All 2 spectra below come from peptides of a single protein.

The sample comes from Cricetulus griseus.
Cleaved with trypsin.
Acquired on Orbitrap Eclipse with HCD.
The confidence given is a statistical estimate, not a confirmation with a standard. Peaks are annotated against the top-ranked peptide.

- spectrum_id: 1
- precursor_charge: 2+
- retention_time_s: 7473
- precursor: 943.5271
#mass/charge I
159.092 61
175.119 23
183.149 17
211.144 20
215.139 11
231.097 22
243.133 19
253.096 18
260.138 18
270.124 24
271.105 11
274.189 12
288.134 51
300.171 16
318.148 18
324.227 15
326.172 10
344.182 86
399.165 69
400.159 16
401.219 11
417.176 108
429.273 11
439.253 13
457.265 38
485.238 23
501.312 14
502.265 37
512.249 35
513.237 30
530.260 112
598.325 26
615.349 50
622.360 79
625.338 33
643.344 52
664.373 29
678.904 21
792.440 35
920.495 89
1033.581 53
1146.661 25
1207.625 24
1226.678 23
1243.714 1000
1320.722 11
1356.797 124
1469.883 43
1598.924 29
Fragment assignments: W immonium = 159.092, y(1) = 175.119, int(LP-CO) = 183.149, int(LP) = 211.144, int(EL-CO) = 215.139, int(TE) = 231.097, int(EL) = 243.133, a(2) = 260.138, b(2)-H2O = 270.124, y(2) = 274.189, b(2) = 288.134, int(LLP) = 324.227, int(TEL-H2O) = 326.172, int(TEL) = 344.182, b(3)-H2O = 399.165, b(3) = 417.176, int(TELL) = 457.265, y(4) = 501.312, a(4) = 502.265, b(4)-H2O = 512.249, b(4) = 530.260, a(5) = 615.349, y(10) 2+ = 622.360, b(5)-H2O = 625.338, b(5) = 643.344, y(5) = 664.373, y(11) 2+ = 678.904, y(6) = 792.440, y(7) = 920.495, y(8) = 1033.581, y(9) = 1146.661, y(10)-NH3 = 1226.678, y(10) = 1243.714, y(11) = 1356.797, y(12) = 1469.883, y(13) = 1598.924
Peptide candidates:
  WTELLPLIQQYQVVR	99%

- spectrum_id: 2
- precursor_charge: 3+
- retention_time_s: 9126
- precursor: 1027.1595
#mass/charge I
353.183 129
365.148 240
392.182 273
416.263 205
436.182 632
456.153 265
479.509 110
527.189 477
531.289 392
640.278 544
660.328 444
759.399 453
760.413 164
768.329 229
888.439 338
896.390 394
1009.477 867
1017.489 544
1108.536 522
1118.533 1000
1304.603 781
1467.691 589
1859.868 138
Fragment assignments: int(LYD) = 392.182, y(3) = 416.263, b(4) = 456.153, b(5) = 527.189, y(4) = 531.289, b(6) = 640.278, y(5) = 660.328, y(6) = 759.399, b(7) = 768.329, y(7) = 888.439, b(8) = 896.390, b(9) = 1009.477, y(8) = 1017.489, b(10) = 1108.536, y(9) = 1118.533, y(10) = 1304.603, y(11) = 1467.691
Peptide candidates:
  [Gln->pyro-Glu]-QPSC[Carbamidomethyl]ALQQLVLYDIYWTEEVEDQLR	99%

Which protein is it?
Ribonuclease inhibitor (Rnh1, A0A061IDQ0).

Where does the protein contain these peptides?
WTELLPLIQQYQVVR (53-67), QPSCALQQLVLYDIYWTEEVEDQLR (457-481).

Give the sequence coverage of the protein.
The coverage comes to 40 of 494 residues, or 8%.